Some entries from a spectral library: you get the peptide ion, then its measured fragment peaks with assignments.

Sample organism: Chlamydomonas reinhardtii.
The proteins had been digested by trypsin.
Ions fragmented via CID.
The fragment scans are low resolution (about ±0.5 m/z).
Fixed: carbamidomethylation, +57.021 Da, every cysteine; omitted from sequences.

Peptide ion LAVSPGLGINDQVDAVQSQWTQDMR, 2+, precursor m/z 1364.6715
808.56	5	b(9)
836.46	8	y(6)
964.49	5	y(7)
1009.50	6	?
1027.62	9	?
1034.80	8	?
1035.91	12	?
1036.76	14	?
1037.70	6	?
1051.51	17	y(8)
1052.47	8	y(8) 13C
1097.78	5	?
1118.51	6	?
1130.74	6	?
1144.56	5	?
1145.31	7	?
1147.74	13	b(12)-H2O
1161.69	5	?
1162.54	7	y(9)-NH3
1170.89	9	?
1179.57	100	y(9)
1180.22	48	?
1189.77	5	?
1196.70	6	?
1213.83	6	?
1214.73	7	?
1223.31	45	y(22)(2+)
1240.45	5	?
1241.35	6	?
1246.74	5	b(13)-H2O
1251.34	5	?
1264.84	10	b(13)
1265.89	5	b(13) 13C
1266.73	6	?
1272.78	14	y(23)(2+)
1273.73	6	?
1278.63	12	y(10)
1279.71	5	y(10) 13C
1282.48	7	?
1288.90	5	?
1298.00	7	?
1306.72	5	?
1307.71	5	?
1315.19	11	?
1316.04	5	?
1319.84	6	?
1320.87	5	?
1328.63	8	?
1329.73	8	?
1332.76	6	?
1334.46	5	?
1336.75	6	?
1337.74	6	?
1338.66	6	?
1341.96	6	?
1342.97	15	?
1344.10	5	?
1345.98	14	?
1346.86	29	?
1347.76	10	?
1349.74	17	y(11)
1350.85	5	y(11) 13C
1393.05	5	?
1451.00	8	?
1464.73	28	y(12)
1465.82	12	y(12) 13C
1477.65	7	?
1479.94	9	?
1480.89	8	?
1482.86	8	?
1486.63	5	?
1489.80	6	?
1497.99	5	?
1503.78	8	?
1505.06	6	?
1532.07	8	?
1532.95	6	?
1534.06	20	?
1549.77	14	b(16)
1563.78	12	y(13)
1564.83	7	y(13) 13C
1565.69	6	?
1577.71	6	?
1593.69	8	?
1594.75	5	?
1600.17	6	?
1609.99	6	?
1664.19	6	?
1677.94	10	b(17)
1689.83	6	?
1691.83	10	y(14)
1692.82	5	y(14) 13C
1700.18	6	?
1718.84	7	?
1794.06	5	?
1806.89	9	y(15)
1893.10	11	b(19)
1920.89	16	y(16)
1921.84	7	y(16) 13C
1958.07	6	?
Chance of being right: 99%

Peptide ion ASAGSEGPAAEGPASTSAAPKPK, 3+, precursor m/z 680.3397
467.09	5	?
469.21	4	?
485.20	7	?
503.12	6	b(6)
528.07	4	?
542.16	7	?
556.30	5	?
560.18	5	b(7)
566.21	4	?
579.12	4	?
582.03	4	?
583.88	9	?
585.04	8	?
588.11	6	?
588.92	4	?
589.96	4	?
591.63	4	?
595.81	4	?
599.44	4	?
604.16	5	?
607.01	4	?
609.12	4	?
609.83	6	?
611.93	6	?
612.94	6	?
613.90	5	?
615.62	7	?
616.81	7	?
617.87	4	?
620.94	9	y(13)(2+) or b(15)(2+)
621.74	25	?
622.59	6	?
623.84	8	?
624.89	6	?
627.75	40	y(21)(3+)
628.88	7	?
630.02	5	?
631.08	13	?
631.97	9	?
633.12	8	?
634.91	5	?
636.01	8	?
636.92	4	?
639.20	6	?
640.06	4	?
641.55	6	?
642.39	6	?
643.81	17	?
644.76	28	?
645.48	21	?
646.46	9	?
647.54	6	?
648.51	13	?
649.32	6	?
650.19	8	?
651.06	10	?
652.06	7	?
653.29	12	?
654.14	6	?
655.15	6	?
656.09	5	?
656.89	18	?
657.72	6	?
658.35	6	?
659.12	10	?
659.89	24	?
660.77	19	?
661.84	100	?
662.76	63	?
663.69	9	?
665.05	9	?
666.00	8	?
667.36	10	?
668.52	26	?
669.67	12	?
670.80	39	?
671.75	16	?
672.72	4	?
694.90	6	?
697.43	7	?
698.48	10	y(7)
710.60	6	?
713.87	5	?
723.97	4	?
728.85	5	?
740.49	32	y(16)(2+)
745.52	5	?
751.54	4	?
759.34	5	?
768.13	6	?
769.11	86	y(17)(2+)
770.05	7	?
833.62	38	y(18)(2+)
839.63	4	?
877.15	32	y(19)(2+)
896.19	7	?
897.02	9	?
905.58	42	y(20)(2+)
932.59	6	?
941.31	21	y(21)(2+)
Chance of being right: 99%